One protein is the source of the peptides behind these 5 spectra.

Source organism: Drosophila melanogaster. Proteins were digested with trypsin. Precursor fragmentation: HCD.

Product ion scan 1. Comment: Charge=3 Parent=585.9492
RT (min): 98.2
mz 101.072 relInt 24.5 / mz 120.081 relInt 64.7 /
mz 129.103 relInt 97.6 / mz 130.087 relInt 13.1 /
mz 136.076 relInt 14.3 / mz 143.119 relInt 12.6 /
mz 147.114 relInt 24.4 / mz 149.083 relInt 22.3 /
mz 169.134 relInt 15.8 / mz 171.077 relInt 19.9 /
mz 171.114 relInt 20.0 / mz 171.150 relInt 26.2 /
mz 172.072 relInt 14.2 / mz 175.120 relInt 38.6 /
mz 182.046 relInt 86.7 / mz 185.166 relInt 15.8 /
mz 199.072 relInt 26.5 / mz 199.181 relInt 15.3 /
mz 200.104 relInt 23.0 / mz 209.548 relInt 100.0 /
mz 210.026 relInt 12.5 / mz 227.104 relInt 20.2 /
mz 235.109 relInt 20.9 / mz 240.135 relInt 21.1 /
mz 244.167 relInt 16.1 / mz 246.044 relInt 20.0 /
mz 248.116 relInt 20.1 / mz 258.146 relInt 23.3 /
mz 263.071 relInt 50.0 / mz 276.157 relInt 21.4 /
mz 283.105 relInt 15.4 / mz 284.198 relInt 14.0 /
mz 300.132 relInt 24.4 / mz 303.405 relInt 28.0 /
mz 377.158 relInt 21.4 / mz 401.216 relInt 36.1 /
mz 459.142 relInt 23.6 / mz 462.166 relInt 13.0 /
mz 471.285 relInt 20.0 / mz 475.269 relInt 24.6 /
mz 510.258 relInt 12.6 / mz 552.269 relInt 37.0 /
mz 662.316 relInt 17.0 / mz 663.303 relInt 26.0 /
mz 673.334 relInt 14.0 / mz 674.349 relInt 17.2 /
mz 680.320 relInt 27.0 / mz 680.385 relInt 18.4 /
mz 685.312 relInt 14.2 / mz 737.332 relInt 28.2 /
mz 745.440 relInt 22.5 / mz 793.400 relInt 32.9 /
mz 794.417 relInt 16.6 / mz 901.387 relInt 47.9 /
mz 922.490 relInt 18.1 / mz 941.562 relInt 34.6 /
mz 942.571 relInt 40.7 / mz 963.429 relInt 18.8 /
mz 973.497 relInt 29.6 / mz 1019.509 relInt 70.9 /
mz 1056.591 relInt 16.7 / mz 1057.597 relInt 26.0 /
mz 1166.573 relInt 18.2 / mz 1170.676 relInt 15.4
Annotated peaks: y1 +K at 147.114, y2 +E at 276.157, y4 +FE at 552.269, y8 at 1019.509, y8 2+ at 510.258, y9 +F at 1166.573, b2 +DM(+15.99) at 263.071, b4 +AQ at 462.166, b6 +KF at 737.332, b8 +PE at 963.429, y1-H2O at 129.103, y1-NH3 at 130.087, y2-H2O at 258.146, y5-H2O at 662.316, y5-NH3 at 663.303, b2-CH4SO at 199.072, b6-CH4SO at 673.334, int AQKF at 475.269, immonium Q at 101.072, immonium F at 120.081
Putative IDs:
1. DM(+15.99)AQKFPEIQFEEK: 0.99

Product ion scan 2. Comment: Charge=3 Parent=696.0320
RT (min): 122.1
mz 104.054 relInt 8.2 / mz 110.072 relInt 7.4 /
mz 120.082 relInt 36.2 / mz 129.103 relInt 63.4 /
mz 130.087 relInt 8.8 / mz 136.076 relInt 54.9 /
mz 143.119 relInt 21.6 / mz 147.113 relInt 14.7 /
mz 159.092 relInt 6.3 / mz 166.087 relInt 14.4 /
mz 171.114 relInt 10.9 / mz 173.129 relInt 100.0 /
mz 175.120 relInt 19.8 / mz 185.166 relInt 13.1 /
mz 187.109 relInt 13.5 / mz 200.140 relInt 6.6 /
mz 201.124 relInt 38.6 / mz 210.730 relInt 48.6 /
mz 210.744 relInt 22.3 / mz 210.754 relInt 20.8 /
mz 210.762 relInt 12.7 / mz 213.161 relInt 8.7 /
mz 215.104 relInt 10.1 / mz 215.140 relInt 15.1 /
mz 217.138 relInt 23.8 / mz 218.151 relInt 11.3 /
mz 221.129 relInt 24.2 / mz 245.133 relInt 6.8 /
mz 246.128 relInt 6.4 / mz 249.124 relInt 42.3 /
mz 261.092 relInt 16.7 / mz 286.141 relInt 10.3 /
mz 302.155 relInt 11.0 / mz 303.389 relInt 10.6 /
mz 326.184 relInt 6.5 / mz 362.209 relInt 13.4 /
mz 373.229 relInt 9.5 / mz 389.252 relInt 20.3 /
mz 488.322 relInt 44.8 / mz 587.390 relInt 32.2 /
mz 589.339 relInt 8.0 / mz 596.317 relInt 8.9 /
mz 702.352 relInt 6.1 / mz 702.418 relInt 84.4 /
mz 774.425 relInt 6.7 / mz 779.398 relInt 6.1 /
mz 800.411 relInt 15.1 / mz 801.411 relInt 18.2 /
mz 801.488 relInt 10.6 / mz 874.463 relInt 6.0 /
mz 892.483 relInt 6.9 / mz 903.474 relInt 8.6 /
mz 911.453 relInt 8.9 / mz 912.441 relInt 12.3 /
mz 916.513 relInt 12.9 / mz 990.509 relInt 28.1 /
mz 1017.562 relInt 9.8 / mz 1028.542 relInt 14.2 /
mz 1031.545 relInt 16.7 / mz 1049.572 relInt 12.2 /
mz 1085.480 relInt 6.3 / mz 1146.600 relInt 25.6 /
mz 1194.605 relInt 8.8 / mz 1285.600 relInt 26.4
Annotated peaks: y1 +R at 175.120, y3 +TI at 389.252, y4 +V at 488.322, y5 +V at 587.390, y6 +D at 702.418, y7 +V at 801.488, y8 +D at 916.513, y9 +D at 1031.545, y10 +Y at 1194.605, b2 +SL at 201.124, b7 at 779.398, b8 +L at 892.483, b11 +YDD at 1285.600, b8-H2O at 874.463, a2 at 173.129, immonium Y at 136.076
Putative IDs:
1. SLEGYKTLYDDVDVVTIR: 0.99

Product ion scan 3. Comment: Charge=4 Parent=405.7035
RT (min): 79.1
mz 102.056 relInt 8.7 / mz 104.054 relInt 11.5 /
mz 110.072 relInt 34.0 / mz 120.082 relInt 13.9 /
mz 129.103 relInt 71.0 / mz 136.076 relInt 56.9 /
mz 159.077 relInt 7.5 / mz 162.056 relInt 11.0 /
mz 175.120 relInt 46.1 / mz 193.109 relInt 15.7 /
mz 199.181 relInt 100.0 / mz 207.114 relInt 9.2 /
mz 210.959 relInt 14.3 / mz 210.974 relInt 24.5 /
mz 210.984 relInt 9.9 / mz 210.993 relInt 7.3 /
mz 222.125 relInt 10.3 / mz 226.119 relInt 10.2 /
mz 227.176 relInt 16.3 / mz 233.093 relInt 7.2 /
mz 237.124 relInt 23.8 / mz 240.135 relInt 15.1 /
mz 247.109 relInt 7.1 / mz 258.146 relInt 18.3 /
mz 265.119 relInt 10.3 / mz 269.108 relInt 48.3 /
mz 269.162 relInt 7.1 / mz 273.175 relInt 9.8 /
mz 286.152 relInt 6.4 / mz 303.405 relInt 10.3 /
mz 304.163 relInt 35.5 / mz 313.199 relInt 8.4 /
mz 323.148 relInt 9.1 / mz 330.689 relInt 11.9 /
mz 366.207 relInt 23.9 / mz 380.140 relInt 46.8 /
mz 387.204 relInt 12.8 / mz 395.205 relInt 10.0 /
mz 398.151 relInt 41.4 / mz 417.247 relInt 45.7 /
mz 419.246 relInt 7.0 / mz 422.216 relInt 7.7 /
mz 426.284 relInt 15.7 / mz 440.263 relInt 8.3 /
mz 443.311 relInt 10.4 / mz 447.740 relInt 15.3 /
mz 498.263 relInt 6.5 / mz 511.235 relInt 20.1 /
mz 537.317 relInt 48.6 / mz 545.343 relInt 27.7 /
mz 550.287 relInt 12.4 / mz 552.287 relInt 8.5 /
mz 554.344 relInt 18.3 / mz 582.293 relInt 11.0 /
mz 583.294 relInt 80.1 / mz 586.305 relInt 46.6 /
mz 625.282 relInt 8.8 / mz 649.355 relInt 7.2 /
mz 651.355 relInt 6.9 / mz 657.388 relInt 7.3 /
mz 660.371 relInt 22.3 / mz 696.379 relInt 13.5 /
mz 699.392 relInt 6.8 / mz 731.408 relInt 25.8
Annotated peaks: y1 +R at 175.120, y2 +E at 304.163, y3 +I at 417.247, y4 +K at 545.343, y4 2+ at 273.175, y5 +D at 660.371, y5 2+ at 330.689, y6 +A at 731.408, y6 2+ at 366.207, y7 2+ +Y at 447.740, y8 2+ +T at 498.263, b2 +HM at 269.108, b3 +E at 398.151, b4 +L at 511.235, b5 +N at 625.282, y2-H2O at 286.152, b3-H2O at 380.140, int TY-CO at 237.124, int TY-H2O at 247.109, int TY at 265.119, immonium E at 102.056, immonium M at 104.054, immonium H at 110.072, immonium Y at 136.076
Putative IDs:
1. HMELNTYADKIER: 0.99

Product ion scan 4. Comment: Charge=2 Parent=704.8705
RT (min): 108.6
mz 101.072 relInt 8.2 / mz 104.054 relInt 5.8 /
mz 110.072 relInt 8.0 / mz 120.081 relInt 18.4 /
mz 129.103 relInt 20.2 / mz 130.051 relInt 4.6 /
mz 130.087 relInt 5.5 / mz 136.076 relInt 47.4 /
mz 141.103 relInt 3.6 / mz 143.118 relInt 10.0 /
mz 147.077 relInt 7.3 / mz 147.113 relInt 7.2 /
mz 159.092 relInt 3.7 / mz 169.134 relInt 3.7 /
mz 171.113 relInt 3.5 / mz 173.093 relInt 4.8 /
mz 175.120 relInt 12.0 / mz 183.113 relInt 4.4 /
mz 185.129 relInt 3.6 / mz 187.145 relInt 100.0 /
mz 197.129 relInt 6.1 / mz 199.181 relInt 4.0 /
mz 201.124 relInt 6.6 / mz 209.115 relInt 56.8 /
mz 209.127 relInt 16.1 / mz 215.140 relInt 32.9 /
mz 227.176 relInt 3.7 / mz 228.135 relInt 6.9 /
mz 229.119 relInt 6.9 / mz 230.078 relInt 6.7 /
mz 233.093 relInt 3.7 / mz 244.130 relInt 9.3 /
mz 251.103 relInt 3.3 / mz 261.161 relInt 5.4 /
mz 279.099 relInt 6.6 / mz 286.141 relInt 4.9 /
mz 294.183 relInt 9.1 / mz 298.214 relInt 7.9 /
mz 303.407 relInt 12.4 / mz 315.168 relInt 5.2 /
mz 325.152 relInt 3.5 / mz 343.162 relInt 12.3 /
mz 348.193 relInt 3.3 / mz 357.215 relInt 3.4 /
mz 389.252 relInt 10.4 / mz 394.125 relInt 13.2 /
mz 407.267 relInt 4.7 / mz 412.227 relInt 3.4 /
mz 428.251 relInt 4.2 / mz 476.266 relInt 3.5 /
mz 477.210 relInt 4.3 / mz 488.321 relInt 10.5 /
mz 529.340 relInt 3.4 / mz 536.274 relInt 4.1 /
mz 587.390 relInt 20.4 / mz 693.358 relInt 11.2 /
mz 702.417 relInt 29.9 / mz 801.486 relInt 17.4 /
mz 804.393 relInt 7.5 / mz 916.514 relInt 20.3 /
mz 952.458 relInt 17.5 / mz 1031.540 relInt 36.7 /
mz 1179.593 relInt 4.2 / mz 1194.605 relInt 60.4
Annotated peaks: y1 +R at 175.120, y3 +TI at 389.252, y4 +V at 488.321, y5 +V at 587.390, y6 +D at 702.417, y7 +V at 801.486, y8 +D at 916.514, y9 +D at 1031.540, y10 +Y at 1194.605, b2 +TL at 215.140, b2-H2O at 197.129, a2 at 187.145, int VT-H2O at 183.113, int VT at 201.124, int YD-CO at 251.103, int YD at 279.099, int YDD at 394.125, immonium Y at 136.076
Putative IDs:
1. TLYDDVDVVTIR: 0.99

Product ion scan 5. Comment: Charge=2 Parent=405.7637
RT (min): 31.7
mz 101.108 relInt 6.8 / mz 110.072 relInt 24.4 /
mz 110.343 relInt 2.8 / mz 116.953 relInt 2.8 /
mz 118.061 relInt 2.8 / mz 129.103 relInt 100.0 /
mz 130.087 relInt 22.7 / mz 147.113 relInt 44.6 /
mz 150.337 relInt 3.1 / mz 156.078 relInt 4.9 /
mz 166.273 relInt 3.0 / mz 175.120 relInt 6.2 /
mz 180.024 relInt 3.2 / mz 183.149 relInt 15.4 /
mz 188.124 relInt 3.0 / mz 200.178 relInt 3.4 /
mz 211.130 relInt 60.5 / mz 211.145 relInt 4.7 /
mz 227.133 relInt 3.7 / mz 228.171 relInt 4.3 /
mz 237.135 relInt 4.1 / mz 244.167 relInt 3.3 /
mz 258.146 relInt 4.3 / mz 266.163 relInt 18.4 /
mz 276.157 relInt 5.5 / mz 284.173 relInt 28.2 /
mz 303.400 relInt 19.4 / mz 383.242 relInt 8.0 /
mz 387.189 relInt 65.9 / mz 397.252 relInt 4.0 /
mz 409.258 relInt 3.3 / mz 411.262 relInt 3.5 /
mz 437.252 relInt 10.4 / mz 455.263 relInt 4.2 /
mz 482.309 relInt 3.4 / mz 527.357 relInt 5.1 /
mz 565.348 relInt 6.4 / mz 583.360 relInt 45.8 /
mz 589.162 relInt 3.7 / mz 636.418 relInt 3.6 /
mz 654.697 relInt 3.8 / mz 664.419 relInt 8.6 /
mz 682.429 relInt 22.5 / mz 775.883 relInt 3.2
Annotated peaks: y1 +K at 147.113, y2 +H at 284.173, y3 +V at 383.242, y4 +V at 482.309, y5 +T at 583.360, y6 +V at 682.429, b2 +KV at 228.171, b5 +TVV at 527.357, b6 +H at 664.419, y1-H2O at 129.103, y1-NH3 at 130.087, y2-H2O at 266.163, y5-H2O at 565.348, b2-NH3 at 211.145, b4-NH3 at 411.262, a1 at 101.108, a2 at 200.178, a6 at 636.418, p-NH3 2+ at 397.252, int VH at 237.135, int TVVH at 437.252, immonium H at 110.072
Putative IDs:
1. KVTVVHK: 0.99

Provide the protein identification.
Probable isocitrate dehydrogenase [NAD] subunit alpha, mitochondrial (Idh3a, Q9VWH4).

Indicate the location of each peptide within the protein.
SLEGYKTLYDDVDVVTIR (145-162), TLYDDVDVVTIR (151-162), KVTVVHK (210-216), DMAQKFPEIQFEEK (233-246), HMELNTYADKIER (332-344).

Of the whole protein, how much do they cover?
covered=52; length=377 residues; coverage=14%